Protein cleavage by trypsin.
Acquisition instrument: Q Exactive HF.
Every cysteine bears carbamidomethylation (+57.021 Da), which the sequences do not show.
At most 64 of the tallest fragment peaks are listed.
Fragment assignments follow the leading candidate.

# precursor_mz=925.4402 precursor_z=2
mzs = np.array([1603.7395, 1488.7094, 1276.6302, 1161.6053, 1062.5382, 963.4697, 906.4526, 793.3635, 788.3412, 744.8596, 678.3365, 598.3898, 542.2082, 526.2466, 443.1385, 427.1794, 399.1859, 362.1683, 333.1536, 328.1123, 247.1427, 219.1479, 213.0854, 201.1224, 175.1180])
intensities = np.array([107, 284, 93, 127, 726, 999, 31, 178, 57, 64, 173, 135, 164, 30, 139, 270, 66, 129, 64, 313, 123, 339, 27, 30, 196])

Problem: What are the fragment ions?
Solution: 175.1180: y1 +R | 678.3365: y5 | 793.3635: y6 +D | 906.4526: y7 +L | 963.4697: y8 +G | 1062.5382: y9 +V | 1161.6053: y10 +V | 1276.6302: y11 +D | 1488.7094: y13 +PD | 744.8596: y13++ | 1603.7395: y14 +D | 247.1427: b2 +FV | 362.1683: b3 +D | 788.3412: b7 | 219.1479: a2 | 213.0854: int DP | 328.1123: int DPD | 427.1794: int VDPD | 443.1385: int DPDD | 526.2466: int PDDVV

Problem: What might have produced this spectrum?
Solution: FVDPDDVVGLDCMLVR, probability 90%

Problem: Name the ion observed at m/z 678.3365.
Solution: m/z 678.3365: y5, the last 5 residues (CMLVR), charge 1+.

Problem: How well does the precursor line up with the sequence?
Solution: Since the calculated m/z is 925.4448, the error works out to -4.9 ppm.

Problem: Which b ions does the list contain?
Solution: b2, b3 and b7.